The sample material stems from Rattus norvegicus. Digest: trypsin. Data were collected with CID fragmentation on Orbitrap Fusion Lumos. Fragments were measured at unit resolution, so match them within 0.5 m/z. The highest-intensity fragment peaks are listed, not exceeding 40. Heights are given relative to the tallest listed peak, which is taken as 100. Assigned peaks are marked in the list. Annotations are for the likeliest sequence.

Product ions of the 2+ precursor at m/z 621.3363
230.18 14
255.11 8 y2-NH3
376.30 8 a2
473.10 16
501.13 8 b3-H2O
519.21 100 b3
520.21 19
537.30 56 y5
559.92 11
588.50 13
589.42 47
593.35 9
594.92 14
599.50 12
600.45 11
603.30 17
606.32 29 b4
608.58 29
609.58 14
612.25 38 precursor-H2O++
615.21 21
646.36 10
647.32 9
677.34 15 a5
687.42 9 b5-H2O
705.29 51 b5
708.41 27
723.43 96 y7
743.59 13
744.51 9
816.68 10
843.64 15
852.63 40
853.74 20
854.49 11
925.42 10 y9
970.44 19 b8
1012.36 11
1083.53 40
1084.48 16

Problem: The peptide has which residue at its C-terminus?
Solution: Residue: arginine (R).

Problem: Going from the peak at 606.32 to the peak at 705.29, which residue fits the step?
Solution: That is a gap of 98.97, so it matches valine (V) (residue mass 99.07).

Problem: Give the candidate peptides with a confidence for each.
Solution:
- [TMT6plex]-SSDSVPPAPR	99%

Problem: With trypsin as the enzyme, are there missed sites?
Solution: Zero.

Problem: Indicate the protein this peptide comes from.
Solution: Reticulon-4 (Rtn4, Q9JK11), residues 82 to 91.

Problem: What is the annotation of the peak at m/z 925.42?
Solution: The ion at m/z 925.42 is y9, corresponding to the last 9 residues (SDSVPPAPR), charge 1+.

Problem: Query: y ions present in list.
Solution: y5, y7 and y9.